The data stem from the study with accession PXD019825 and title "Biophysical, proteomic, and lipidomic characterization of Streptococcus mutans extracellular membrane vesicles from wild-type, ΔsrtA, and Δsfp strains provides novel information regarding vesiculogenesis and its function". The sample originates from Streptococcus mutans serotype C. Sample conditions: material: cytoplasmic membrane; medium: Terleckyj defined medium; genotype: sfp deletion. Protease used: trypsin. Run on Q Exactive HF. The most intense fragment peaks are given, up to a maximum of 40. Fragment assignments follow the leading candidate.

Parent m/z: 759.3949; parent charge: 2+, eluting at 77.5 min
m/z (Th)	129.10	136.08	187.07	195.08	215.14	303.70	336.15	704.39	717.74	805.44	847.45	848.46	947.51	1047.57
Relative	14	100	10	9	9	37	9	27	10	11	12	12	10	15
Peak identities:
ion	m/z
y6	704.39
y7	805.44
y9	1047.57
b2	187.07
y1-H2O	129.10
Peptide matches:
1. GEANVELTPELAFK (prob. 0.90)
Mods: none
Elemental formula: C68H108N16O23
Calculated mass: 1516.7773 Da
Bond coverage: 4 of 13
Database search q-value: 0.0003
Precursor neutral mass: 1516.775 Da
Residues whose order the peaks leave open: G1-E2, A3-V5, E6-L7, P9-K14